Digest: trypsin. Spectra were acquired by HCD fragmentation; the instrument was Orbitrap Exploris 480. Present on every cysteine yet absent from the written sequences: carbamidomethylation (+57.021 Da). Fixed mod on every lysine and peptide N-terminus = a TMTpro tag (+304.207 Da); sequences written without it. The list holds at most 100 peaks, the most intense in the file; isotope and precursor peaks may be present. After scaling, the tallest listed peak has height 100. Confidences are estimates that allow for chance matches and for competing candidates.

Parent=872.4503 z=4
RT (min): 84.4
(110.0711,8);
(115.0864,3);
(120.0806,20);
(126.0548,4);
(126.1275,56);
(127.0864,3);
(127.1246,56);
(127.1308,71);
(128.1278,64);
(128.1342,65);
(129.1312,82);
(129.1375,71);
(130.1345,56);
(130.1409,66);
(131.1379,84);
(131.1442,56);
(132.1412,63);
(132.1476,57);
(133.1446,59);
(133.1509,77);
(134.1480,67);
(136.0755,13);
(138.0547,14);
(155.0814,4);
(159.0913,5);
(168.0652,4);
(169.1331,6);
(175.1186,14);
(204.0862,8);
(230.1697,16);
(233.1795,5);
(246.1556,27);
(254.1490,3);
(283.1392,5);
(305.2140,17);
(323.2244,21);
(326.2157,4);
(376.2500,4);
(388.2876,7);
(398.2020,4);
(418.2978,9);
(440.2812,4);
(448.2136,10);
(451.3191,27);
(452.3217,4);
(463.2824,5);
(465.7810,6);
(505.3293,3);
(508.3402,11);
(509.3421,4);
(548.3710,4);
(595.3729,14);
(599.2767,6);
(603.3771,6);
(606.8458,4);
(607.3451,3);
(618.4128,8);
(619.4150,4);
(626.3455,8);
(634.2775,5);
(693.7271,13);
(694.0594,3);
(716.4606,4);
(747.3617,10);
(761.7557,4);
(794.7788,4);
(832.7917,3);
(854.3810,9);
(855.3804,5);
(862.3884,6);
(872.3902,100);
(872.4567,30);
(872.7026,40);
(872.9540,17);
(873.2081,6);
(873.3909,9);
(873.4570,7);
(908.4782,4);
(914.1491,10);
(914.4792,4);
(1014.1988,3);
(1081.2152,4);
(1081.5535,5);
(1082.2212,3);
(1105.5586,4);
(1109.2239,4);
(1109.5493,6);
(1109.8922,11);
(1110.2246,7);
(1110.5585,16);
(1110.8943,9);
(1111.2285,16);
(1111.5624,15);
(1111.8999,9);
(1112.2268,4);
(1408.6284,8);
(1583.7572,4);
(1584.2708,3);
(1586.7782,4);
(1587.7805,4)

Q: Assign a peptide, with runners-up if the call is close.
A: NALLSLAKGDRSEDFGVNEDLADSDAR (prob. 99%)

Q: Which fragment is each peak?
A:
131.1379  reporter ion
129.1312  reporter ion
133.1509  reporter ion
129.1375  reporter ion
127.1308  reporter ion
134.1480  reporter ion
130.1409  reporter ion
128.1342  reporter ion
128.1278  reporter ion
132.1412  reporter ion
133.1446  reporter ion
132.1476  reporter ion
127.1246  reporter ion
131.1442  reporter ion
126.1275  reporter ion
130.1345  reporter ion
872.7026  precursor 4+ 13C
872.4567  precursor 4+
246.1556  y2
120.0806  imm(F)
305.2140  whole tag
872.9540  precursor 4+ 13C2
175.1186  y1
693.7271  b14 3+
448.2136  y4
747.3617  y7
914.1491  b20 3+
1408.6284  y13
873.2081  precursor 4+ 13C3
603.3771  b3
862.3884  y8
634.2775  y6
1081.5535  b25 3+ 13C
914.4792  b20 3+ 13C
1081.2152  b25 3+
794.7788  b17 3+
716.4606  b4
761.7557  b16 3+
832.7917  b18 3+
694.0594  b14 3+ 13C

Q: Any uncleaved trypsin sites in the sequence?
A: 2 found, after K8 and R11.

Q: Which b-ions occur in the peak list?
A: b3, b4, b14, b16, b17, b18, b20 and b25.